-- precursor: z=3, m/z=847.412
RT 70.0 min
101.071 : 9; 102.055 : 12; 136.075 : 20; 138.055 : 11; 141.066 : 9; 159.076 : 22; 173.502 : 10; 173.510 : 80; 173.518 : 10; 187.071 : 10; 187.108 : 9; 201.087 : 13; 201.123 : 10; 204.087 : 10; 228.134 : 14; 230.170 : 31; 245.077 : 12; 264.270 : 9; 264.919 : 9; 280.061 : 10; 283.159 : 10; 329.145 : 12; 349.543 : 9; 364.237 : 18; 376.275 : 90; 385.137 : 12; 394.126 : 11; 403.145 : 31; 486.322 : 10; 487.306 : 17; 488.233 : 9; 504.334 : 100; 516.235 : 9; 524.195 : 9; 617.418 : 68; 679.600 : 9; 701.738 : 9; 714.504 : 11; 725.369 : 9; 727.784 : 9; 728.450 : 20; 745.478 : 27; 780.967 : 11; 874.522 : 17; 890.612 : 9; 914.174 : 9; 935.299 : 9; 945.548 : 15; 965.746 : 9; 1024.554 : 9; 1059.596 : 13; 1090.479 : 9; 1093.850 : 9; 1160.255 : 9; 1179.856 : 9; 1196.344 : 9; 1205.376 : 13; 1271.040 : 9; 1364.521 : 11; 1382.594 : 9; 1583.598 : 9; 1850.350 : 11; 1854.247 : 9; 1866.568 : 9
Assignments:
- 376.28: y1
- 504.33: y2
- 617.42: y3
- 745.48: y4
- 874.52: y5
- 945.55: y6
- 1059.60: y7
- 159.08: b2
- 403.15: b4
- 516.24: b5
- 486.32: y2-H2O
- 487.31: y2-NH3
- 728.45: y4-NH3
- 141.07: b2-H2O
- 385.14: b4-H2O
- 488.23: a5
- 201.09: internal-AE
- 228.13: internal-LN
- 245.08: internal-ED
- 329.15: internal-AEQ
- 394.13: internal-YDD
- 101.07: imm. Q
- 102.06: imm. E
- 136.08: imm. Y
- 230.17: whole tag
Peptide call: SAEDLTDGSYDDVLNAEQLQK(+229.16) - confident, 99%
Chemical formula: C104[13C]4H171N26[15N]O43
Matched intensity: 57%
Precursor neutral mass: 2539.214 Da

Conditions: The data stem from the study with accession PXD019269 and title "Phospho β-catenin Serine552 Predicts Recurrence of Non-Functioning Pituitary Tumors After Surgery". Biological source: Homo sapiens. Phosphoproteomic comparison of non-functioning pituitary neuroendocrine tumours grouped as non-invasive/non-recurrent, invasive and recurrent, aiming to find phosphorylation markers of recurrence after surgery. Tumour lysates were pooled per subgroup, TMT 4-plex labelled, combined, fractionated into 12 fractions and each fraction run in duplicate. Conditions of this sample: material: pituitary tumour tissue; clinical group: non-functioning pituitary tumour; extract: TiO2 phosphopeptide enrichment; tmt channels: non-invasive/non-recurrent (126), invasive (127, 129), recurrent (130); fraction: bRPLC fraction 3. The digesting enzyme was trypsin. Acquired on LTQ Orbitrap with HCD.